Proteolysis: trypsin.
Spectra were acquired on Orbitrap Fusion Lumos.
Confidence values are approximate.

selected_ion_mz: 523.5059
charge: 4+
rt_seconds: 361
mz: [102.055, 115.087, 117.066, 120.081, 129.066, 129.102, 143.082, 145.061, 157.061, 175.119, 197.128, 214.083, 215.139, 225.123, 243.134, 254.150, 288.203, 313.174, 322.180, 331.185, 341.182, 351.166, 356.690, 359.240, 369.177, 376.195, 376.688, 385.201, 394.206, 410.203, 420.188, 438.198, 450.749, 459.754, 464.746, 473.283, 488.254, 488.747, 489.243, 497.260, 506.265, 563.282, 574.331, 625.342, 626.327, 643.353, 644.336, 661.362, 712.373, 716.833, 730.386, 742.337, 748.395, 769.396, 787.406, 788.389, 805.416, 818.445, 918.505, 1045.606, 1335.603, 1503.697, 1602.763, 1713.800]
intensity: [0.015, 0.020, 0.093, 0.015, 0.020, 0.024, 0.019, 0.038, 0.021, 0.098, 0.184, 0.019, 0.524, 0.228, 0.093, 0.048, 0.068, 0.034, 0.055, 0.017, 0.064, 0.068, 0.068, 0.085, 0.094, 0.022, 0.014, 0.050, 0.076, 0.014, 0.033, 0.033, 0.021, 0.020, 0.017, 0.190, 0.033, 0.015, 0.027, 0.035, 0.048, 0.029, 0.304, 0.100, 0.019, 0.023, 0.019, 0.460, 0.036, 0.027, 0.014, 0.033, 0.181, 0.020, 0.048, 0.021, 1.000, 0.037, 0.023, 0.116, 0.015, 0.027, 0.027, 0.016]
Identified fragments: [(102.055, "immonium E"), (115.087, "a2+"), (120.081, "immonium F"), (143.082, "b2+"), (175.119, "y1+"), (489.243, "b5+"), (716.833, "b14++"), (788.389, "y7+"), (1335.603, "y12+"), (1503.697, "b15+"), (1602.763, "b16+"), (1713.800, "y16-NH3+")]
Top candidate: AAAFQVAPHSHGEEAVAQDR, 0.90
Elemental formula: C89H135N29O30
Calculated mass: 2089.9930 Da
Explained intensity: 6%
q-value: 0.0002